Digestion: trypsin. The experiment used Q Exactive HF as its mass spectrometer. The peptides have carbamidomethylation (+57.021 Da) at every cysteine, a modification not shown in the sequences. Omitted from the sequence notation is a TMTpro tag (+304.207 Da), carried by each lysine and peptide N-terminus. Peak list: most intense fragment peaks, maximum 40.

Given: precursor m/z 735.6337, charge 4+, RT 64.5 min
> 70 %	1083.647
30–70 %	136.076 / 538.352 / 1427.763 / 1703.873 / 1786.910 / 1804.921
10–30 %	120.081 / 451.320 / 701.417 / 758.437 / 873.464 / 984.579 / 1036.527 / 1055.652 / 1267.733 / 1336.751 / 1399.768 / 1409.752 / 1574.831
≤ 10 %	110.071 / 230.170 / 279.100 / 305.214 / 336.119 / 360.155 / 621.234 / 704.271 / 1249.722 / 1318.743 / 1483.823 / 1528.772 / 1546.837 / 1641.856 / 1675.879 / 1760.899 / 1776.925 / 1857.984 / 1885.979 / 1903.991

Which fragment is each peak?
451.32 → y1
538.35 → y2
701.42 → y3
758.44 → y4
873.46 → y5
1036.53 → y6
984.58 → b3
1083.65 → b4
1267.73 → b6
1427.76 → b7
1574.83 → b8
1703.87 → b9
1804.92 → b10
1903.99 → b11
1249.72 → b6-H2O
1409.75 → b7-H2O
1786.91 → b10-H2O
1885.98 → b11-H2O
1055.65 → a4
1399.77 → a7
1546.84 → a8
1675.88 → a9
1776.93 → a10
336.12 → int(YDG)
621.23 → int(PSCFE)
120.08 → Imm-F
136.08 → Imm-Y
305.21 → intact tag

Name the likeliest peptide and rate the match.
{"KSCVPSCFETVYDGYSK": "99%"}

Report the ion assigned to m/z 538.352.
m/z 538.352 corresponds to y2, i.e. the last 2 residues (SK), charge 1+.

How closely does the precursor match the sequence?
+1.0 ppm, based on a calculated m/z of 735.6329.

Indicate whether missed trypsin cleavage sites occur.
Missed sites: 1, after K1.